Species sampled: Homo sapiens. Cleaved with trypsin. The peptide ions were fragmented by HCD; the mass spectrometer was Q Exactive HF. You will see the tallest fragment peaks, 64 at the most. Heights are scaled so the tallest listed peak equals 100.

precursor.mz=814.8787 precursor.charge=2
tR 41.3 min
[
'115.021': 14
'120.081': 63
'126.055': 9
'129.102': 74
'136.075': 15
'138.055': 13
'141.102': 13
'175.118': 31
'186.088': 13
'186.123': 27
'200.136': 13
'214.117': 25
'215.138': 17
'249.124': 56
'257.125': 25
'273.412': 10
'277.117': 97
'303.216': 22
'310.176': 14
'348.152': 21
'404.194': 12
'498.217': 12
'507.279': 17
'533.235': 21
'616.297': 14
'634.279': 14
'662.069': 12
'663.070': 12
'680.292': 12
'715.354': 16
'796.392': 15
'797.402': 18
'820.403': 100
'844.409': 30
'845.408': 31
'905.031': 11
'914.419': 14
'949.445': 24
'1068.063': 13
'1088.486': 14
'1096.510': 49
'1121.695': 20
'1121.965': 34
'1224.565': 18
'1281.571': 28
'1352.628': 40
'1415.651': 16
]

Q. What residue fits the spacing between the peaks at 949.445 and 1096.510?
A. They sit 147.065 apart, and that matches phenylalanine (F) (residue mass 147.068).

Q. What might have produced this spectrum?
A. {"FEAGQFEPSETTAKS": 0.99}

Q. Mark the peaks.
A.
507.279 → y5
820.403 → y8
949.445 → y9
1096.510 → y10
1224.565 → y11
1281.571 → y12
1352.628 → y13
277.117 → b2
348.152 → b3
533.235 → b5
680.292 → b6
249.124 → a2
186.088 → int. GQ
257.125 → int. AGQ
404.194 → int. AGQF
120.081 → imm. F

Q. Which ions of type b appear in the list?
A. b2, b3, b5 and b6.